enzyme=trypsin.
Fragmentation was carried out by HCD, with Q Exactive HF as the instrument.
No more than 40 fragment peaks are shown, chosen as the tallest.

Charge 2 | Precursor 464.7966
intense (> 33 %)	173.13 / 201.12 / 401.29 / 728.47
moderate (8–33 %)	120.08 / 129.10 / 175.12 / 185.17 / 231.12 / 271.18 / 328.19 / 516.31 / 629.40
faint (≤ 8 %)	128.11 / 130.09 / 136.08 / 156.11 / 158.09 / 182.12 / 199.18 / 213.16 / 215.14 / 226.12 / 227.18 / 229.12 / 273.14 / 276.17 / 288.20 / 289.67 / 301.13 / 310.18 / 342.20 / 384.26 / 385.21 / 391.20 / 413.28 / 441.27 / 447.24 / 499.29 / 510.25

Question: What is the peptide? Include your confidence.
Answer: TVVLDLLR
P(correct): 99%

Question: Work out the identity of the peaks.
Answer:
y1 175.12
y2 288.20
y3 401.29
y4 516.31
y5 629.40
y6 728.47
b2 201.12
b4 413.28
y1-NH3 158.09
y2-NH3 271.18
y3-NH3 384.26
y4-NH3 499.29
a2 173.13
int(VL-CO) 185.17
int(LL-CO) 199.18
int(VL) 213.16
int(LL) 227.18
int(LD) 229.12
int(VLD) 328.19
int(LDL) 342.20
int(VLDL) 441.27

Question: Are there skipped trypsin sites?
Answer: None present.